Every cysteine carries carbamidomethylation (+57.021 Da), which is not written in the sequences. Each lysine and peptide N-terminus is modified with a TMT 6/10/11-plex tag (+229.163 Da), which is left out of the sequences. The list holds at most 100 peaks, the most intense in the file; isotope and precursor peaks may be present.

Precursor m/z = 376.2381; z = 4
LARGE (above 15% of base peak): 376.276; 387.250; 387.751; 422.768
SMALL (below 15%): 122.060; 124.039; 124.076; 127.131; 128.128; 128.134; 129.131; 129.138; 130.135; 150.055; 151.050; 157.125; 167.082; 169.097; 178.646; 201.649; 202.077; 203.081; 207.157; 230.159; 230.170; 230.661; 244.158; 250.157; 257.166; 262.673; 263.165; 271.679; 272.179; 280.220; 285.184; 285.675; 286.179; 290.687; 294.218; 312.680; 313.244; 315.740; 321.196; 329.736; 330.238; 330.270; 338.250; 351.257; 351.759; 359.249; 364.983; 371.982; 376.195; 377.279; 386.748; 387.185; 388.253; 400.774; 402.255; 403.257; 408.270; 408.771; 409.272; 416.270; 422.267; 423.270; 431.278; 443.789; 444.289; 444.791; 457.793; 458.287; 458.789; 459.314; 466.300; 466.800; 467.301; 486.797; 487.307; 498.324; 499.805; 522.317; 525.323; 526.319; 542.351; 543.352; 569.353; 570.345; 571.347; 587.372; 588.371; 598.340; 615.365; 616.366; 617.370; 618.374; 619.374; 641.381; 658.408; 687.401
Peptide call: KADAAQT[Dehydrated]K
ID confidence: 0.90
Other possibilities: nothing close
Calculated mass: 1500.9233 Da | Error: +0.0 ppm | From protein: OmpH family outer membrane protein (EU348_12730, A0A411DNX3) | Neutral mass: 1500.923 Da | Stretches of unproven order: T7-K8
Interpreted peaks:
ion	m/z
b3^2	387.25
b4^2	422.77
b3^2+i	387.75
y3-NH3	570.35
reporter	129.13
b4^2+i	423.27
reporter	129.14
reporter	130.14
b5^2	458.29
reporter	127.13
reporter	128.13
reporter	128.13
tag ion	230.17
b2^2	329.74
y2	459.31
y2^2	230.16
y3-NH3^2	285.68
b5^2+i	458.79
y3	587.37
y3-NH3+i	571.35
y3-H2O^2	285.18
b1^2	294.22
b6^2	522.32
b3^2+2i	388.25
b2^2+i	330.24
precursor-NH3^4	371.98
y3-NH3^2+i	286.18
y4-NH3	641.38
y4-NH3^2	321.20
y2^2+i	230.66
y1-NH3	359.25
y4	658.41
y3+i	588.37

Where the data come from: Sample origin: Chryseobacterium sp. P567. Sample conditions: strain: WX1; material: cells; time: 24 h; medium: doxycycline degradation medium. Protease used: trypsin. The mass spectrometer used was Orbitrap Exploris 480, with HCD as the fragmentation method.